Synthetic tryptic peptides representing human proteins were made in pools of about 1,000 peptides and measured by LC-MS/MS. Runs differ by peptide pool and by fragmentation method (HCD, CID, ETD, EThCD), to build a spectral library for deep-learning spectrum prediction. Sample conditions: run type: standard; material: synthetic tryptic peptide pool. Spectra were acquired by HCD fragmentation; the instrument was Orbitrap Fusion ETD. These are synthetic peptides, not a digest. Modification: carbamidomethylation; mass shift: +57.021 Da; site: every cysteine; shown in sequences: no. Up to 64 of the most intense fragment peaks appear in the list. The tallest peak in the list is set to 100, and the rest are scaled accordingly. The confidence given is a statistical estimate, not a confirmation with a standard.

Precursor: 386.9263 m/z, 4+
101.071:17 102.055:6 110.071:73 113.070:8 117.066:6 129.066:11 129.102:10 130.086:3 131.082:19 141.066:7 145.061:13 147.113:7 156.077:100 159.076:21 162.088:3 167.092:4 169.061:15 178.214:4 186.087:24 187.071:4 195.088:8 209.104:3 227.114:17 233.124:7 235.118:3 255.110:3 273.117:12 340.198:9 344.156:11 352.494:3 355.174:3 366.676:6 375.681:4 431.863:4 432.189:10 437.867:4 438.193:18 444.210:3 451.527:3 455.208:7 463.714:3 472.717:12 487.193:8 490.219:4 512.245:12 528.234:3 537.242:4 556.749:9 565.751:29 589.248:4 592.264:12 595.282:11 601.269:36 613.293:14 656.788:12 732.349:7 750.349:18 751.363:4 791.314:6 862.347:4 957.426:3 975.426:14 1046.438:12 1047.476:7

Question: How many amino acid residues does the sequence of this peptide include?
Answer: Its length is 16 residues.

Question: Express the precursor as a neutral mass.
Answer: Subtract 1.00728 from the m/z and multiply the result by 4: 1543.676 Da.

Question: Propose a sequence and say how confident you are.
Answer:
1) ASGQAGEGHHTGDLAH - very high

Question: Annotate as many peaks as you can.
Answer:
m/z 156.077: y1
m/z 227.114: y2
m/z 340.198: y3
m/z 512.245: y5
m/z 613.293: y6
m/z 750.349: y7
m/z 375.681: y7++
m/z 444.210: y8++
m/z 472.717: y9++
m/z 537.242: y10++
m/z 565.751: y11++
m/z 159.076: b2
m/z 344.156: b4
m/z 209.104: y2-H2O
m/z 595.282: y6-H2O
m/z 732.349: y7-H2O
m/z 366.676: y7-H2O++
m/z 463.714: y9-H2O++
m/z 528.234: y10-H2O++
m/z 556.749: y11-H2O++
m/z 592.264: y12-H2O++
m/z 656.788: y13-NH3++
m/z 141.066: b2-H2O
m/z 131.082: a2
m/z 117.066: internal-SG-CO
m/z 129.066: internal-AG
m/z 145.061: internal-SG
m/z 167.092: internal-GH-CO
m/z 169.061: internal-GE-H2O
m/z 186.087: internal-GQ
m/z 187.071: internal-GE
m/z 195.088: internal-GH
m/z 255.110: internal-SGQ-H2O
m/z 273.117: internal-SGQ
m/z 101.071: imm. Q
m/z 102.055: imm. E
m/z 110.071: imm. H
m/z 751.363: y7 M+1

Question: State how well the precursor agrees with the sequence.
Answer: From the calculated m/z, 386.9264, an error of -0.2 ppm follows.